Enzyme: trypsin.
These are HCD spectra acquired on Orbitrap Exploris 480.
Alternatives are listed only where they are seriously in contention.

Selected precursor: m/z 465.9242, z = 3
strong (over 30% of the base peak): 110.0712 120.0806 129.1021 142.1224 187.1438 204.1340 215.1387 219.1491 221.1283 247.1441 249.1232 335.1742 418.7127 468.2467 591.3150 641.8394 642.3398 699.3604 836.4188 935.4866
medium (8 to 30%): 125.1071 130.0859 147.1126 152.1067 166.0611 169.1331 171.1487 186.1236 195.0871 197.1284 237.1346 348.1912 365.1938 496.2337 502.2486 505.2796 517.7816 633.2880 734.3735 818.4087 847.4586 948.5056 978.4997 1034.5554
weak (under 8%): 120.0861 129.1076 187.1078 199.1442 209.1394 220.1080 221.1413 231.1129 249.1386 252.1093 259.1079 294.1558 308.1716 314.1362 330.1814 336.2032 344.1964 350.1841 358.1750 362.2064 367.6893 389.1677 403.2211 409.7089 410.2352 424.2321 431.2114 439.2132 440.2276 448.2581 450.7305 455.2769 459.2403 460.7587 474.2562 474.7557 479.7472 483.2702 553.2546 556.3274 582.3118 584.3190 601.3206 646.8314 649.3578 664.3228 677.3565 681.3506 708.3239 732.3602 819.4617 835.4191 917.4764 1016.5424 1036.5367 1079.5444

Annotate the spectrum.
110.0712 H immonium, 120.0806 F immonium, 129.1021 y1-H2O, 130.0859 y1-NH3, 147.1126 y1, 171.1487 internal VV-CO, 186.1236 y2-H2O, 187.1078 y2-NH3, 187.1438 a2, 195.0871 internal HG, 197.1284 b2-H2O, 199.1442 internal VV, 204.1340 y2, 209.1394 internal VH-CO, 215.1387 b2, 219.1491 internal FV-CO, 221.1283 internal TF-CO, 231.1129 internal TF-H2O, 237.1346 internal VH, 247.1441 internal FV, 249.1232 internal TF, 252.1093 internal GHG, 294.1558 internal VHG, 308.1716 internal HGL, 330.1814 internal TFV-H2O, 335.1742 y3, 336.2032 internal VVH, 344.1964 b3-H2O, 348.1912 internal TFV, 350.1841 y7++, 362.2064 b3, 365.1938 internal GHGL, 389.1677 internal HGHG, 418.7127 y8++, 431.2114 internal VHGH, 439.2132 internal HGLM, 448.2581 y4, 468.2467 y9++, 474.7557 b9++, 483.2702 internal FVVH, 505.2796 y5, 517.7816 y10++, 591.3150 y11++, 641.8394 y12++, 642.3398 y6, 699.3604 y7, 836.4188 y8, 935.4866 y9, 948.5056 b9, 1034.5554 y10

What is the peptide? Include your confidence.
* LTFVVHGHGLMGK | high

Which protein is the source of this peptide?
11S globulin (DARMORV10_A10P02410.1, A0A817AT64, Brassica napus), residues 102 to 114 (other genes whose proteins hold it: 1).